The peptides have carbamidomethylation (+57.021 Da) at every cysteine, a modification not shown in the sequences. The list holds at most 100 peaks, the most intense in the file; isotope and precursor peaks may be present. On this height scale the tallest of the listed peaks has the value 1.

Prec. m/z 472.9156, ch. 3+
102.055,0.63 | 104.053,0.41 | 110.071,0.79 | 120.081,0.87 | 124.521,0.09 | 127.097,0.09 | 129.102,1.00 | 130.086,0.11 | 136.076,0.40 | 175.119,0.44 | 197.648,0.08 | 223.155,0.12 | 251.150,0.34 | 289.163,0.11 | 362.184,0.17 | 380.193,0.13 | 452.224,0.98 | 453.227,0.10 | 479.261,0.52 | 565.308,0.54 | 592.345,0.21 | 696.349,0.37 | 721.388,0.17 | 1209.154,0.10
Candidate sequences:
- HLEVLEMIYNR	0.99
PTMs: none; Theoretical neutral mass: 1415.7231 Da; Mass error: +1.3 ppm; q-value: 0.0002; Source protein: Exonuclease (AA973_01730, A0A1A9H810); Protein positions: 129-139; Order not shown by the fragments: H1-L2
Peak labels: 102.055 is E immonium | 104.053 is M immonium | 110.071 is H immonium | 136.076 is Y immonium | 175.119 is y1 | 223.155 is a2 | 251.150 is b2 | 289.163 is y2 | 362.184 is b3-H2O | 380.193 is b3 | 452.224 is y3 | 453.227 is y3 M+1 | 479.261 is b4 | 565.308 is y4 | 592.345 is b5 | 696.349 is y5 | 721.388 is b6

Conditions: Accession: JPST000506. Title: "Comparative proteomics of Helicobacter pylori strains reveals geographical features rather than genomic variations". Sample conditions: organism: Helicobacter pylori. Cleavage enzyme: trypsin.